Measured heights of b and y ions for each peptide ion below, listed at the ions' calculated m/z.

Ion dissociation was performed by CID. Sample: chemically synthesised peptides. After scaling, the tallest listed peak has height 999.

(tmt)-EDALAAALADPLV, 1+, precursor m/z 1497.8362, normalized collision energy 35
474.240	60	b2
545.277	50	b3
658.361	90	b4
729.398	130	b5
800.435	170	b6
871.472	260	b7
984.556	190	b8
1055.593	170	b9
1170.620	999	b10
1267.673	10	b11
1380.757	70	b12

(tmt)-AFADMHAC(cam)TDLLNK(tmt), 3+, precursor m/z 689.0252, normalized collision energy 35
301.207	20	b1
376.276	110	y1
448.276	20	b2
451.723	170	b6++
487.242	280	b7++
490.319	470	y2
519.313	10	b3
567.257	180	b8++
582.318	10	y8++
603.403	390	y3
617.781	30	b9++
634.340	939	b4
650.848	90	y9++
675.294	430	b10++
716.487	999	y4
731.836	569	b11++
765.380	260	b5
788.378	320	b12++
831.514	170	y5
845.400	130	b13++
902.439	110	b6
932.561	160	y6
973.476	40	b7
1092.592	160	y7
1163.629	130	y8

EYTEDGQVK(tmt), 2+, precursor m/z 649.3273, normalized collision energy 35
293.113	26	b2
376.276	999	y1
388.229	154	y5++
475.344	538	y2
503.274	333	y7++
523.203	205	b4
584.806	128	y8++
603.403	333	y3
638.230	128	b5
660.424	384	y4
695.252	77	b6
775.451	282	y5
823.310	154	b7
904.494	359	y6
922.379	333	b8
1005.541	154	y7
1168.605	102	y8

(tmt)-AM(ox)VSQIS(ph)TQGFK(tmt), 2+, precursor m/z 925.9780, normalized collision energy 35
301.207	57	b1
376.276	999	y1
448.243	143	b2
523.344	200	y2
545.281	57	y7++
547.311	171	b3
580.366	542	y3
609.310	29	y8++
634.343	257	b4
652.826	57	y9++
702.360	29	y10++
708.424	200	y4
762.402	257	b5
775.878	171	y11++
809.472	685	y5
875.486	628	b6
976.470	285	y6
1042.484	57	b7
1089.554	114	y7
1271.590	143	b9
1304.645	228	y9
1328.612	57	b10
1403.713	57	y10
1475.680	342	b11

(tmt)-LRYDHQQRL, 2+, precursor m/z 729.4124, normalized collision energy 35
416.262	10	y3
457.756	30	b5++
499.355	30	b2
544.320	20	y4
558.289	10	y8++
585.815	10	b7++
662.419	20	b3
663.865	390	b8++
681.379	999	y5
777.446	919	b4
796.406	10	y6
914.505	20	b5
959.469	30	y7
1042.563	20	b6
1170.622	10	b7

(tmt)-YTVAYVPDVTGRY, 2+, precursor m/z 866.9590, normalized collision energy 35
393.234	77	b1
494.281	154	b2
593.350	461	b3
595.320	730	y5
664.387	384	b4
670.846	115	y12++
776.422	999	b12++
807.400	653	y7
827.450	538	b5
906.468	269	y8
926.518	768	b6
1069.531	346	y9
1138.598	423	b8
1140.568	423	y10
1239.637	192	y11
1340.684	154	y12

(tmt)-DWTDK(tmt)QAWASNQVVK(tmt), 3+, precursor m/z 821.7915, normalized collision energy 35
345.197	150	b1
376.276	310	y1
475.344	410	y2
531.276	40	b2
552.808	80	b5++
574.413	260	y3
616.837	350	b6++
632.324	40	b3
652.356	609	b7++
702.471	170	y4
745.396	729	b8++
747.351	749	b4
780.914	779	b9++
824.430	10	b10++
859.012	999	y11++
881.452	340	b11++
903.546	400	y6
916.525	60	y12++
945.481	649	b12++
967.049	110	y13++
974.583	350	y7
995.015	500	b13++
1044.549	300	b14++
1060.089	310	y14++
1104.609	20	b5
1160.662	170	y8
1231.700	70	y9
1232.668	80	b6
1303.705	40	b7
1359.758	20	y10
1489.784	20	b8
1560.821	40	b9

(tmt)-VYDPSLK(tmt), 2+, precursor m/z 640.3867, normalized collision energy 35
329.239	80	b1
376.276	60	y1
476.271	10	y6++
489.360	20	y2
492.302	50	b2
576.392	30	y3
607.329	969	b3
673.445	999	y4
788.472	40	y5
791.414	10	b5
904.498	20	b6
951.535	90	y6

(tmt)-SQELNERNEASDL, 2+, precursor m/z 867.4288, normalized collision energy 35
445.261	20	b2
543.791	20	b7++
574.303	70	b3
600.812	30	b8++
645.302	20	y11++
648.284	10	y6
665.333	120	b9++
687.387	60	b4
700.852	70	b10++
744.368	80	b11++
801.881	999	b12++
804.385	90	y7
930.473	60	b6
933.427	20	y8
1047.470	20	y9
1086.574	20	b7
1160.554	30	y10
1289.597	20	y11
1400.697	10	b10

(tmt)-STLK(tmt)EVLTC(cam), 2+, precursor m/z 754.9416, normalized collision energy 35
280.096	50	y2
317.202	30	b1
393.180	10	y3
418.250	40	b2
444.800	100	b4++
509.321	569	b5++
531.334	40	b3
558.855	999	b6++
596.844	10	y8++
615.397	909	b7++
621.291	20	y5
665.921	559	b8++
888.592	50	b4
978.549	70	y6
1017.634	70	b5
1091.633	40	y7
1116.703	120	b6
1192.681	50	y8
1229.787	90	b7
1330.835	10	b8

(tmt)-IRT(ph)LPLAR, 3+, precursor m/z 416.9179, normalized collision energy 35
175.119	50	y1
228.650	60	y4++
246.156	20	y2
250.181	100	b2++
340.688	789	b3++
343.254	20	b1
359.240	30	y3
375.699	20	y6++
397.230	190	b4++
453.750	30	y7++
456.293	999	y4
499.355	20	b2
502.299	70	b6++
537.817	70	b7++
569.377	559	y5

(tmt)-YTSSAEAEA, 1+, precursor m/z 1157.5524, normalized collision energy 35
393.234	60	b1
494.281	80	b2
581.313	80	b3
668.345	190	b4
739.382	270	b5
868.425	849	b6
939.462	599	b7
1068.505	999	b8